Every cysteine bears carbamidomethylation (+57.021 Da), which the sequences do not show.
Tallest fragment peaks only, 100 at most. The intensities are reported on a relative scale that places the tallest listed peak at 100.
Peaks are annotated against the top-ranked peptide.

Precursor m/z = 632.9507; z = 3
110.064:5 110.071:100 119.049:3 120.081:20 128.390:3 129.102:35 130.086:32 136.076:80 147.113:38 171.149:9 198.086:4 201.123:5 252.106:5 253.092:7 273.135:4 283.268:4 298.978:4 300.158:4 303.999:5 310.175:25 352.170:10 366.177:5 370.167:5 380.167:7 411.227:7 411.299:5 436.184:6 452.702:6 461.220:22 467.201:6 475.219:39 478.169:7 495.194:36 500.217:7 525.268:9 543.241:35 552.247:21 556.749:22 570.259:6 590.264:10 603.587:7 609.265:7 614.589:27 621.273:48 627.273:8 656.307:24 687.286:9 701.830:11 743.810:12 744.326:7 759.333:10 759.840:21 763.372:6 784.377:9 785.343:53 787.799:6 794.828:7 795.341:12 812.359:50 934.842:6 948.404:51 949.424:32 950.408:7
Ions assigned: 110.071 -> imm H; 120.081 -> imm F; 129.102 -> y(1)-H2O; 130.086 -> y(1)-NH3; 136.076 -> imm Y; 147.113 -> y(1); 253.092 -> int. HD; 310.175 -> y(2); 352.170 -> a(4); 366.177 -> int. HDI; 380.167 -> b(4); 411.227 -> y(3); 467.201 -> a(5); 475.219 -> b(9)^2; 478.169 -> b(5)-NH3; 495.194 -> b(5); 525.268 -> y(4); 543.241 -> y(8)^2; 552.247 -> y(13)^3; 556.749 -> b(10)^2; 590.264 -> b(6)-H2O; 609.265 -> y(15)^3; 621.273 -> b(11)^2; 627.273 -> parent-NH3^3; 656.307 -> y(5); 701.830 -> y(11)^2; 743.810 -> b(13)^2; 759.333 -> y(12)^2; 784.377 -> a(8); 785.343 -> y(6); 795.341 -> b(8)-NH3; 812.359 -> b(8); 948.404 -> y(7); 949.424 -> b(9)
Potential peptides: {"AGNHDIGFHYEMNTYK": "99%"}
PTMs: none
Elemental formula: C84H117N23O26S
Calculated mass: 1895.8261 Da
Mass error: +2.2 ppm
Bonds covered: 12 of 15
Protein: Metallophosphoesterase 1 (MPPE1, Q53F39)
Species: Homo sapiens

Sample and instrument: The biological material was derived from Homo sapiens. Fragmentation mode: HCD.